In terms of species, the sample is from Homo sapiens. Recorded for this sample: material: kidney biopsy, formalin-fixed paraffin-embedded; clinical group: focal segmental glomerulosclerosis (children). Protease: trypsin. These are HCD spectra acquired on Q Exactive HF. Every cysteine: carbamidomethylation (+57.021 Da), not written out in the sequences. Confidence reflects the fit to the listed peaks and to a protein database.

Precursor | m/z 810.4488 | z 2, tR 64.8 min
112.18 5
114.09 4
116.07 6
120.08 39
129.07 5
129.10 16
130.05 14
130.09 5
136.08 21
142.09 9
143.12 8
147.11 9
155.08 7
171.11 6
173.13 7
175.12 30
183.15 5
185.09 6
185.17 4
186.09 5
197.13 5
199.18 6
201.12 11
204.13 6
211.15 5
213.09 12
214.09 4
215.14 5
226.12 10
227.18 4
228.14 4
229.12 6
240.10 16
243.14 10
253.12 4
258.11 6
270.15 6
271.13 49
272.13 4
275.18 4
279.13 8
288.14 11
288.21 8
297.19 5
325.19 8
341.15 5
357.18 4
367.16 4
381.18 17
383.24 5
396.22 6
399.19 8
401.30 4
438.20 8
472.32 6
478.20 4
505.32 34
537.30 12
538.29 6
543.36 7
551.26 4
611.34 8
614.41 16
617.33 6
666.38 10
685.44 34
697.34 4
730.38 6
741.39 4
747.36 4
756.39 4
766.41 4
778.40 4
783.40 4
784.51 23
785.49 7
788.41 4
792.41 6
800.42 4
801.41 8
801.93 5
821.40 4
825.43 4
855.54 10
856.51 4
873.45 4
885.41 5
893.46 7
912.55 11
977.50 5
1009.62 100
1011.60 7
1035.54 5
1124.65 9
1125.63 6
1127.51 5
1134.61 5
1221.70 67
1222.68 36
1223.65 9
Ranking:
  (+27.99)-LEQPDPGAVAAAAILR, moderate
Observed mass: 1618.883 Da
Fragment annotation:
| m/z | ion |
|---|---|
| 1009.62 | y11 |
| 1221.70 | y13 |
| 271.13 | b2 |
| 505.32 | y11²⁺ |
| 685.44 | y7 |
| 175.12 | y1 |
| 784.51 | y8 |
| 381.18 | b3-H2O |
| 240.10 | int(EQ-H2O) |
| 614.41 | y6 |
| 213.09 | int(PD) |
| 912.55 | y10 |
| 855.54 | y9 |
| 226.12 | int(QP) |
| 666.38 | y14-H2O²⁺ |
| 243.14 | a2 |
| 1124.65 | y12 |
| 142.09 | b1 |
| 438.20 | int(QPDP) |
| 143.12 | int(AV-CO) |
| 325.19 | int(PGAV) |
| 611.34 | y13²⁺ |
| 399.19 | b3 |
| 288.21 | y2 |
| 543.36 | y5 |
| 155.08 | int(PG) |
| 199.18 | int(IL-CO) |
| 472.32 | y4 |
| 185.09 | int(PD-CO) |
| 258.11 | int(EQ) |
| 171.11 | int(AV) |
| 129.07 | int(GA) |
| 801.93 | parent-NH3²⁺ |
| 341.15 | int(QPD) |
| 227.18 | int(IL) |
| 114.09 | a1 |
| 253.12 | b2-H2O |
| 367.16 | int(PDPG) |
| 228.14 | int(GAV) |
| 401.30 | y3 |